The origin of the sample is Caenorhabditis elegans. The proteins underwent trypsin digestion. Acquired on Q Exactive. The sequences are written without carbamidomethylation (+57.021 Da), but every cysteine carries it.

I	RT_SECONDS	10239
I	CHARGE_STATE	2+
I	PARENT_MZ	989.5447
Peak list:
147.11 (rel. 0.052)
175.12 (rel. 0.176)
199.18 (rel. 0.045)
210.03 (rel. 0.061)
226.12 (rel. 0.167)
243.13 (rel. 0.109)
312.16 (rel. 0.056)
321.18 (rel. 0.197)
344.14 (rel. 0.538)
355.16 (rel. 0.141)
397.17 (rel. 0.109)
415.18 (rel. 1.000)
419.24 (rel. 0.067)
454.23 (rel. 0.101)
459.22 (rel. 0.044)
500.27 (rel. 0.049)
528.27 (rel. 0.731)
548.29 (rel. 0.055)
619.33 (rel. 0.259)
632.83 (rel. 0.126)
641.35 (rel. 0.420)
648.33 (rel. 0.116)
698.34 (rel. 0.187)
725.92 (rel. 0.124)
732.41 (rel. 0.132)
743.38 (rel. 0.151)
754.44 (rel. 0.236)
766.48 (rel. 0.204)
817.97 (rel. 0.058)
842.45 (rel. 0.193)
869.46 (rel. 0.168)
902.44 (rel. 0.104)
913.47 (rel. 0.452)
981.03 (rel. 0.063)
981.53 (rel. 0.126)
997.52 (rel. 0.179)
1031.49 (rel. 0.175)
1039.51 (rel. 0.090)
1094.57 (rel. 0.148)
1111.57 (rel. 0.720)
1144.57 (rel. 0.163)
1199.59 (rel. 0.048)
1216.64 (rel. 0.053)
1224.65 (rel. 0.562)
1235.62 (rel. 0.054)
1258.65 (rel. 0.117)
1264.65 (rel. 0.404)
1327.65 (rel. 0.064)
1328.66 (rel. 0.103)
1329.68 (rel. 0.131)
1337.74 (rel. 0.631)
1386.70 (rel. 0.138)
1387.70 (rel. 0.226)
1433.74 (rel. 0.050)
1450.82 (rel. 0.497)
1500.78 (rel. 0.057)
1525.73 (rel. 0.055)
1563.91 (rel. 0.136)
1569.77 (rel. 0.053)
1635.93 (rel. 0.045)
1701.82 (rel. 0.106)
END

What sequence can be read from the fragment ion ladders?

The precursor ion (m/z 989.5447, charge 2+) has a neutral mass of 1977.075 Da.

Beginning at water plus a proton (19.018), read the y ions from the C-terminus:
y1 175.12: +156.10 = R
y3 419.24: +244.12 = a mass that would fit F + P, or L/I + M
y4 548.29: +129.05 = E
y5 619.33: +71.04 = A
y6 732.41: +113.08 = L/I
y7 869.46: +137.05 = H
y8 997.52: +128.06 = Q
y9 1111.57: +114.05 = N
y10 1224.65: +113.08 = L/I
y11 1337.74: +113.09 = L/I
y12 1450.82: +113.08 = L/I
y13 1563.91: +113.09 = L/I
The gap from the last y ion to the whole peptide (MH+) is 414.17, which corresponds to a gap (residues unknown)

With a proton (1.007) as the starting point, the b ladder from the N-terminus reads:
b ion 344.14: +343.13 = a gap (residues unknown)
b ion 415.18: +71.04 = A
b ion 528.27: +113.09 = L/I
b ion 641.35: +113.08 = L/I
b ion 754.44: +113.09 = L/I

Putting the steps together: {343.13}ALLLLNQHLAE{244.12}R. This is not a full sequence. I and L are not distinguished.

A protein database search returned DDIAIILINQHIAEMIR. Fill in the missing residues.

The gap of 343.13 is DDI, calculated 343.138.
The gap of 244.12 is MI, calculated 244.125.
Its calculated mass is 1977.072 Da, and the precursor gives 1977.075.

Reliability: high, 99%
Matched peaks:
  175.12 y1
  344.14 b3
  397.17 b4-H2O
  415.18 b4
  419.24 y3
  500.27 a5
  528.27 b5
  548.29 y4
  619.33 y5
  641.35 b6
  725.92 y12(2+)
  732.41 y6
  754.44 b7
  817.97 y14(2+)
  869.46 y7
  981.03 parent-NH3(2+)
  981.53 parent-NH3(2+) iso1
  997.52 y8
  1111.57 y9
  1224.65 y10
  1337.74 y11
  1450.82 y12
  1563.91 y13